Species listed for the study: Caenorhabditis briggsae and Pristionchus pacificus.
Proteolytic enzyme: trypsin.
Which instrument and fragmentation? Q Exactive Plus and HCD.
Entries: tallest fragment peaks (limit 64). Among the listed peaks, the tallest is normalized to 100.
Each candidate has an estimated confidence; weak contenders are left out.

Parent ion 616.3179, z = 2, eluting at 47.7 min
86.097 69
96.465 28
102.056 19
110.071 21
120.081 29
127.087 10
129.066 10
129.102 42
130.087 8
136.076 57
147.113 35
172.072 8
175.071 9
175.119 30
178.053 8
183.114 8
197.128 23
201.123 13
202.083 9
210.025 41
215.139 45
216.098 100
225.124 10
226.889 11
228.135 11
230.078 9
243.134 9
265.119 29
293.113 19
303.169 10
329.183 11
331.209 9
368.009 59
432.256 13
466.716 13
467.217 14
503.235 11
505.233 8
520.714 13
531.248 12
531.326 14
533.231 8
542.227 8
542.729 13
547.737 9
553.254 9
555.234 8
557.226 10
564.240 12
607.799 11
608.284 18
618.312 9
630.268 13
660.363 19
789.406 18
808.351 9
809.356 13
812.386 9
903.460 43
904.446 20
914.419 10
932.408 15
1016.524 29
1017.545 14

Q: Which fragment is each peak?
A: b2 216.098; immonium L/I 86.097; y8 903.460; y1 175.119; y9 1016.524; y6 660.363; immonium E 102.056; y7 789.406; y5 531.326; y4 432.256; parent-NH3++ 607.799; b3 329.183; y3 331.209; b5-NH3 555.234

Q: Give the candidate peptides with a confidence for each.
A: TNINEEVTGVR (99%)

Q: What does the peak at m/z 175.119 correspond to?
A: The ion observed at m/z 175.119 is y1. It represents the last residue (R), charge 1+.

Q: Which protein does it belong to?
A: Npp-14 (WBGene00273248, A0A2A6C555, Pristionchus pacificus), residues 105 to 115.